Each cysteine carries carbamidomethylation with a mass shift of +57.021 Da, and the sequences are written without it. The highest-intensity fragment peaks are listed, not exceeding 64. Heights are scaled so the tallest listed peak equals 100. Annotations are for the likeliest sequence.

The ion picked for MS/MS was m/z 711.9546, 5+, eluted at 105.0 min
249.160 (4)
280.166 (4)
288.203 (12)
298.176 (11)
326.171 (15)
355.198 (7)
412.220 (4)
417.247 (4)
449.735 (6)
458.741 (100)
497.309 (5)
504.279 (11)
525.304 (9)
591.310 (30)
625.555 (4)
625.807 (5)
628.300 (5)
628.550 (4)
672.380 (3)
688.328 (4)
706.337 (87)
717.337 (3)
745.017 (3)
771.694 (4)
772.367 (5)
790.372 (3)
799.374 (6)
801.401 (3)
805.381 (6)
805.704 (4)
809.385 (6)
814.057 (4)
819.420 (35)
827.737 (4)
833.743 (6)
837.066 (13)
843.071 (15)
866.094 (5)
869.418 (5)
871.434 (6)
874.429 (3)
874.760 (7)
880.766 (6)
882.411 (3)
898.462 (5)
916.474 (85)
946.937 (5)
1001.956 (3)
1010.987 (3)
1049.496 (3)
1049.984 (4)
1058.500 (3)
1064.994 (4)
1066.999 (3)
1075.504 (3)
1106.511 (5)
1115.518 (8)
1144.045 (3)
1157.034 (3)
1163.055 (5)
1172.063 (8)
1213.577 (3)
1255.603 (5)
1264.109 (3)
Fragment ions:
288.20,y2 +IR
417.25,y3 +E
504.28,y4 +S
591.31,y5 +S
706.34,y6 +D
819.42,y7 +L
916.47,y8 +P
458.74,y8²⁺
298.18,b3 +SPL
355.20,b4 +G
412.22,b5 +G
525.30,b6 +I
874.43,b9 +FSD
882.41,b16²⁺
946.94,b17²⁺ +E
1010.99,b18²⁺ +K
1075.50,b19²⁺ +E
717.34,b19³⁺
1157.03,b20²⁺ +Y
771.69,b20³⁺
1213.58,b21²⁺ +I
809.39,b21³⁺
1264.11,b22²⁺ +T
843.07,b22³⁺
880.77,b23³⁺ +I
688.33,y6-H2O
898.46,y8-H2O
449.74,y8-H2O²⁺
280.17,b3-H2O
1067.00,b19-NH3²⁺
497.31,a6
326.17,internal PLD
Putative peptide: SPLGGIFSDIEHNHCVEKEYITIPLDSSEIR
Reliability: secure, 99%
Modifications: only the fixed ones
Backbone bonds with an ion: 19 of 30
Protein match: 5'-3' exoribonuclease 1 (XRN1, P22147)
Residues: 691-721
Species: Saccharomyces cerevisiae
Precursor neutral mass: 3554.737 Da

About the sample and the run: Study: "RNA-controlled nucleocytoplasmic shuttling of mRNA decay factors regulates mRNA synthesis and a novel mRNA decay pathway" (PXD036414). This one is from Saccharomyces cerevisiae. Recorded for this sample: treatment: anti-FLAG pull-down (bait Xrn1-FLAG); extract: SDS-PAGE in-gel tryptic digest. Cleaved with trypsin. Instrument and fragmentation method: Q Exactive, HCD.